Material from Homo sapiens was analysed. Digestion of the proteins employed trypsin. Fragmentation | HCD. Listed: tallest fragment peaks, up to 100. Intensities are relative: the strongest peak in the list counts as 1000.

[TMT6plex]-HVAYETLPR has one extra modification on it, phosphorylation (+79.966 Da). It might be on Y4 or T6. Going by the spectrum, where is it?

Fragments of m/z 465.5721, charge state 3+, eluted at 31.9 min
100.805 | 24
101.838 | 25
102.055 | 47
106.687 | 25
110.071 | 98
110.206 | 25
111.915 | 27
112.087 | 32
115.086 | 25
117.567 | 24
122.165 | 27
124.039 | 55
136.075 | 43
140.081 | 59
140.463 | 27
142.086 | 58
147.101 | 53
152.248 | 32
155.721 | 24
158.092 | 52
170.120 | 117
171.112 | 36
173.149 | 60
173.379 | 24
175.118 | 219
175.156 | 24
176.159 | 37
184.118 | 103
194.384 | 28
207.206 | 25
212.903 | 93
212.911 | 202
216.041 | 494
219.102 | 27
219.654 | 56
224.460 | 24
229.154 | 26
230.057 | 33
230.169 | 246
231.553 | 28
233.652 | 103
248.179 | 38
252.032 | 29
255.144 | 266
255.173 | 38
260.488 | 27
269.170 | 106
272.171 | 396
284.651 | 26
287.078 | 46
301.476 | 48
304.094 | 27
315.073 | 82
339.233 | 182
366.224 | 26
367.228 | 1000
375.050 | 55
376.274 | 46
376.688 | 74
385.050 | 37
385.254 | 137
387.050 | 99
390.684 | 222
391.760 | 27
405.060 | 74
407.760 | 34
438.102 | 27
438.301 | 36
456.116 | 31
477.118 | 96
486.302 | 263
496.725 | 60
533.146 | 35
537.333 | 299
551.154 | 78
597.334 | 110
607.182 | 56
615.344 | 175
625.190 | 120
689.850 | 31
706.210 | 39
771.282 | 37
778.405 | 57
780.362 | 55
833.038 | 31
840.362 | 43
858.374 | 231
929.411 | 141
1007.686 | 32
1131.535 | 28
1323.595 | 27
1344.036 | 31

The peptide is [TMT6plex]-HVAY[Phospho]ETLPR; the site is Y4. Agreement with b4²⁺ at 390.684, y4 at 486.302 and y5 at 615.344 is found for Y4 but not for T6.

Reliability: firm
Annotation:
| m/z | ion |
|---|---|
| 102.055 | imm E |
| 110.071 | imm H |
| 112.087 | imm R-NH3 |
| 136.075 | imm Y |
| 158.092 | y1-NH3 |
| 171.112 | internal VA |
| 175.118 | y1 |
| 184.118 | b1²⁺ |
| 216.041 | imm Y(ph) |
| 230.169 | tag ion |
| 233.652 | b2²⁺ |
| 255.144 | y2-NH3 |
| 269.170 | b3²⁺ |
| 272.171 | y2 |
| 287.078 | internal AY[Phospho]-CO |
| 315.073 | internal AY[Phospho] |
| 339.233 | a1 |
| 367.228 | b1 |
| 385.254 | y3 |
| 390.684 | b4²⁺ |
| 438.301 | a2 |
| 486.302 | y4 |
| 496.725 | b6-H2O²⁺ |
| 537.333 | b3 |
| 597.334 | y5-H2O |
| 615.344 | y5 |
| 780.362 | b4 |
| 840.362 | y6-H2O |
| 858.374 | y6 |
| 929.411 | y7 |